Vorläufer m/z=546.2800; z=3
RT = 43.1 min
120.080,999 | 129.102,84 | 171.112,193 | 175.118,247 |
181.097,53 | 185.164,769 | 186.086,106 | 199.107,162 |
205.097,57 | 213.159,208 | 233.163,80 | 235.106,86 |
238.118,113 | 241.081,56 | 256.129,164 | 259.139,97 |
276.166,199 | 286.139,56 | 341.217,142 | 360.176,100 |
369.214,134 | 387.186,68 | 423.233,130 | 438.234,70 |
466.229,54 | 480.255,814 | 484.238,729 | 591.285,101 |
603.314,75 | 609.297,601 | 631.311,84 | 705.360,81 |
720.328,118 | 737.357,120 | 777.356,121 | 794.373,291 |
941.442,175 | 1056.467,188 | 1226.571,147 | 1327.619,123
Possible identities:
  LVPTGLDFGQEGFTR (99%)
Modifications: none
Matched intensity: 90%
Bond coverage: 12 of 14
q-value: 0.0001
Protein match: 28S rRNA (cytosine(4447)-C(5))-methyltransferase (NOP2, P46087)
Residues: 539-553
Protein's organism: Homo sapiens
Precursor neutral mass: 1635.818 Da
What each peak is: imm(F) = 120.080, y4 = 480.255, a2 = 185.164, internal PTGLD = 484.238, y5 = 609.297, y7 = 794.373, y1 = 175.118, b2 = 213.159, y2 = 276.166, internal GL = 171.112, y9 = 1056.467, y8 = 941.442, internal PTG = 256.129, internal PT = 199.107, y11 = 1226.571, internal PTGL = 369.214, y3 = 423.233, y12 = 1327.619, y7-17 = 777.356, y6 = 737.357, y6-17 = 720.328, internal PTG-18 = 238.118, internal GQ = 186.086, y5-18 = 591.285, y6-18^2 = 360.176, y2-17 = 259.139, internal TGLD = 387.186, internal FG = 205.097, internal GLD = 286.139, internal PT-18 = 181.097

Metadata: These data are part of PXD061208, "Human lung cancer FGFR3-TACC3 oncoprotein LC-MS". Organism(s): Homo sapiens. Experimental condition: strain: A549; material: cell lysate immunoprecipitate; genotype: FGFR3 overexpression; extract: anti-FLAG immunoprecipitation. Proteins were proteolysed with trypsin. Spectra were acquired by HCD fragmentation; the instrument was Orbitrap Exploris 480.